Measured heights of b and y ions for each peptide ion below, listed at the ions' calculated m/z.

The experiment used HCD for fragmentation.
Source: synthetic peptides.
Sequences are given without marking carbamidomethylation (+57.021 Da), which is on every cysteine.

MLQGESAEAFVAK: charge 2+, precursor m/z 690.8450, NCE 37
peak 147.113 / 69 "y1"; peak 218.150 / 100 "y2"; peak 245.132 / 57 "b2"; peak 317.218 / 68 "y3"; peak 430.212 / 12 "b4";
peak 464.287 / 72 "y4"; peak 476.243 / 12 "y9(2+)"; peak 535.324 / 75 "y5"; peak 559.254 / 10 "b5"; peak 664.366 / 63 "y6";
peak 735.404 / 39 "y7"; peak 822.436 / 59 "y8"; peak 951.478 / 17 "y9"; peak 1008.500 / 77 "y10"; peak 1136.558 / 17 "y11"

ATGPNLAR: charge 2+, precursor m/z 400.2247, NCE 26
peak 173.092 / 19 "b2"; peak 175.119 / 16 "y1"; peak 246.156 / 12 "y2"; peak 285.672 / 50 "y5(2+)"; peak 314.182 / 34 "y6(2+)";
peak 359.240 / 15 "y3"; peak 364.706 / 17 "y7(2+)"; peak 473.283 / 25 "y4"; peak 554.293 / 1 "b6"; peak 570.336 / 33 "y5";
peak 627.357 / 100 "y6"; peak 728.405 / 7 "y7"

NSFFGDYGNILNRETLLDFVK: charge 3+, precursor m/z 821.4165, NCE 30
peak 147.113 / 20 "y1"; peak 197.128 / 7 "y3(2+)"; peak 202.082 / 31 "b2"; peak 246.181 / 9 "y2"; peak 349.151 / 49 "b3";
peak 393.250 / 19 "y3"; peak 508.277 / 9 "y4"; peak 621.361 / 4 "y5"; peak 816.459 / 17 "y14(2+)"; peak 897.991 / 43 "y15(2+)";
peak 955.505 / 17 "y16(2+)"; peak 984.015 / 100 "y17(2+)"; peak 1057.549 / 77 "y18(2+)"; peak 1131.084 / 28 "y19(2+)"; peak 1174.600 / 9 "y20(2+)"

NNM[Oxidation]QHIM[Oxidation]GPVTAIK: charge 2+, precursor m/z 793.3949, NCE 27
peak 147.113 / 97 "y1"; peak 229.093 / 27 "b2"; peak 260.197 / 92 "y2"; peak 331.234 / 28 "y3"; peak 376.129 / 41 "b3";
peak 432.282 / 38 "y4"; peak 628.282 / 31 "b11(2+)"; peak 641.246 / 65 "b5"; peak 663.800 / 45 "b12(2+)"; peak 679.352 / 42 "y12(2+)";
peak 685.424 / 74 "y7"; peak 736.373 / 64 "y13(2+)"; peak 754.330 / 72 "b6"; peak 832.460 / 100 "y8"; peak 901.365 / 44 "b7";
peak 945.544 / 67 "y9"; peak 1082.603 / 82 "y10"; peak 1154.508 / 56 "b10"; peak 1326.593 / 32 "b12"; peak 1439.677 / 52 "b13"

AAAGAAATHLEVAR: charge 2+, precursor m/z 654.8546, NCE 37
peak 143.081 / 78 "b2"; peak 175.119 / 34 "y1"; peak 214.119 / 21 "b3"; peak 246.156 / 15 "y2"; peak 271.140 / 75 "b4";
peak 342.177 / 47 "b5"; peak 345.224 / 30 "y3"; peak 413.214 / 28 "b6"; peak 448.751 / 12 "y8(2+)"; peak 474.267 / 35 "y4";
peak 484.270 / 28 "y9(2+)"; peak 519.788 / 16 "y10(2+)"; peak 548.299 / 21 "y11(2+)"; peak 583.817 / 20 "y12(2+)"; peak 585.299 / 3 "b8";
peak 587.351 / 60 "y5"; peak 619.336 / 6 "y13(2+)"; peak 724.410 / 73 "y6"; peak 825.458 / 92 "y7"; peak 835.442 / 3 "b10";
peak 896.495 / 100 "y8"; peak 964.485 / 2 "b11"; peak 967.532 / 96 "y9"; peak 1038.569 / 28 "y10"; peak 1063.553 / 3 "b12";
peak 1095.591 / 54 "y11"; peak 1166.628 / 27 "y12"; peak 1237.665 / 3 "y13"

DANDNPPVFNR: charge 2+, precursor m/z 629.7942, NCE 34
peak 175.119 / 28 "y1"; peak 187.071 / 12 "b2"; peak 289.162 / 8 "y2"; peak 301.114 / 14 "b3"; peak 316.679 / 5 "y5(2+)";
peak 365.206 / 32 "y6(2+)"; peak 416.141 / 13 "b4"; peak 436.230 / 17 "y3"; peak 530.184 / 3 "b5"; peak 535.299 / 5 "y4";
peak 627.237 / 1 "b6"; peak 632.352 / 45 "y5"; peak 729.404 / 100 "y6"; peak 843.447 / 18 "y7"; peak 958.474 / 7 "y8";
peak 1072.517 / 1 "y9"

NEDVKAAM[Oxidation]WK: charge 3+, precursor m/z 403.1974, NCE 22
peak 147.113 / 11 "y1"; peak 244.093 / 18 "b2"; peak 276.136 / 6 "y4(2+)"; peak 311.655 / 14 "y5(2+)"; peak 333.192 / 12 "y2";
peak 359.120 / 10 "b3"; peak 375.702 / 57 "y6(2+)"; peak 425.236 / 96 "y7(2+)"; peak 480.228 / 26 "y3"; peak 482.750 / 100 "y8(2+)";
peak 547.271 / 56 "y9(2+)"; peak 551.265 / 27 "y4"; peak 622.302 / 47 "y5"; peak 750.397 / 6 "y6"